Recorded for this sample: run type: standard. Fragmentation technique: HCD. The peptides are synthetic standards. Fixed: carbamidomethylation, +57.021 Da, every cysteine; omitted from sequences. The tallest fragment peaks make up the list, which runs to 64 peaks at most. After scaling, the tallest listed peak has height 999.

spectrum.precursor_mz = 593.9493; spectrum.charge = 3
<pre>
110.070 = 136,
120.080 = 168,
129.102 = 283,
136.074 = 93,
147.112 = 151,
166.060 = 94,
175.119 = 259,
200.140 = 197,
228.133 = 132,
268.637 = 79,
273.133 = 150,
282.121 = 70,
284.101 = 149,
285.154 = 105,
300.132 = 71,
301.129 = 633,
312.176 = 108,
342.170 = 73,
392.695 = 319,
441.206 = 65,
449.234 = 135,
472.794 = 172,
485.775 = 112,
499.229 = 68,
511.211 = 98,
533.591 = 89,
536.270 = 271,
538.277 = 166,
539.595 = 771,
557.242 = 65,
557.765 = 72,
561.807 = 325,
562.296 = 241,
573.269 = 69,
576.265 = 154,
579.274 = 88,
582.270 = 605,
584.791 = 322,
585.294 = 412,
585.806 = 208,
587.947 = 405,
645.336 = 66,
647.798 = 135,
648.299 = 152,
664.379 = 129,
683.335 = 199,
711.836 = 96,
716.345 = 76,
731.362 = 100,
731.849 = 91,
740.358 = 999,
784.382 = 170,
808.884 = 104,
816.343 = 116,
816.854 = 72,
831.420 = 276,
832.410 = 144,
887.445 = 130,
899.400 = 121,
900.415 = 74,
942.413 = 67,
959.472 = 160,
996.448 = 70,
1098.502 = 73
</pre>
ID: YHGKFTFDTFSHHR (99%)
Elemental formula: C83H110N24O21
Explained intensity: 51%
Observed mass: 1778.826 Da
Stretches of unproven order: F5-F7
Fragment ions:
<pre>
110.070 = 136 imm(H),
120.080 = 168 imm(F),
129.102 = 283 ?,
136.074 = 93 imm(Y),
147.112 = 151 ?,
166.060 = 94 ?,
175.119 = 259 y1,
200.140 = 197 ?,
228.133 = 132 ?,
268.637 = 79 y4++,
273.133 = 150 a2,
282.121 = 70 ?,
284.101 = 149 ?,
285.154 = 105 ?,
300.132 = 71 ?,
301.129 = 633 b2,
312.176 = 108 y2,
342.170 = 73 y5++,
392.695 = 319 y6++,
441.206 = 65 y7-H2O++,
449.234 = 135 y3,
472.794 = 172 ?,
485.775 = 112 ?,
499.229 = 68 ?,
511.211 = 98 ?,
533.591 = 89 ?,
536.270 = 271 y4,
538.277 = 166 ?,
539.595 = 771 y13+++,
557.242 = 65 ?,
557.765 = 72 ?,
561.807 = 325 ?,
562.296 = 241 ?,
573.269 = 69 ?,
576.265 = 154 ?,
579.274 = 88 ?,
582.270 = 605 ?,
584.791 = 322 ?,
585.294 = 412 ?,
585.806 = 208 ?,
587.947 = 405 prec-H2O+++,
645.336 = 66 ?,
647.798 = 135 y10++,
648.299 = 152 y10++ isotope,
664.379 = 129 ?,
683.335 = 199 y5,
711.836 = 96 y11++,
716.345 = 76 b6-H2O,
731.362 = 100 y12-H2O++,
731.849 = 91 y12-NH3++,
740.358 = 999 y12++,
784.382 = 170 y6,
808.884 = 104 y13++,
816.343 = 116 ?,
816.854 = 72 ?,
831.420 = 276 ?,
832.410 = 144 ?,
887.445 = 130 ?,
899.400 = 121 y7,
900.415 = 74 ?,
942.413 = 67 ?,
959.472 = 160 ?,
996.448 = 70 b8,
1098.502 = 73 ?
</pre>